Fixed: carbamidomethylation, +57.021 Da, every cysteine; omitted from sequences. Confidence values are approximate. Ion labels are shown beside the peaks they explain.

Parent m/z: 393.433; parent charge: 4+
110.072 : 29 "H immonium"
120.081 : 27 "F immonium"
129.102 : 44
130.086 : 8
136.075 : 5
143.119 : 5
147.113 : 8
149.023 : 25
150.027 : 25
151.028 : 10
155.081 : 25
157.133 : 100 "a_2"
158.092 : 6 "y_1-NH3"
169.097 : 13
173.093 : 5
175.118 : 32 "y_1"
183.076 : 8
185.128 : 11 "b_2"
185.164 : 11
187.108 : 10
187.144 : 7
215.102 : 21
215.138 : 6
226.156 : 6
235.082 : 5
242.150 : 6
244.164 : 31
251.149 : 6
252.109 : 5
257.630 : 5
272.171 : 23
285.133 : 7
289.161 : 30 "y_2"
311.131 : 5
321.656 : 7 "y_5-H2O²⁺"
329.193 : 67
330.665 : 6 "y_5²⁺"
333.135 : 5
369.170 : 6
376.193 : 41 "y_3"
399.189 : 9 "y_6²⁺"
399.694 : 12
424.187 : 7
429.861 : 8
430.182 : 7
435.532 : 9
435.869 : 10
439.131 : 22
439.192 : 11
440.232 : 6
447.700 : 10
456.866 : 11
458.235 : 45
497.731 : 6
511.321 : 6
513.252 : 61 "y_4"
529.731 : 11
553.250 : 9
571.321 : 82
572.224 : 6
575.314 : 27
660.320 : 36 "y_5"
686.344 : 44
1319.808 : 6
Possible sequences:
* ALQAEM(+15.99)NHFHSNR - 0.99
Modified residues: oxidation on M6; Molecular formula: C65H99N23O21S; Calculated mass: 1569.7107 Da; Backbone bonds with an ion: 7 of 12; Neutral mass: 1569.703 Da; Order taken from the database: A1-L2, Q3-N7

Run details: The sample was sourced from Homo sapiens. The experiment used HCD for fragmentation.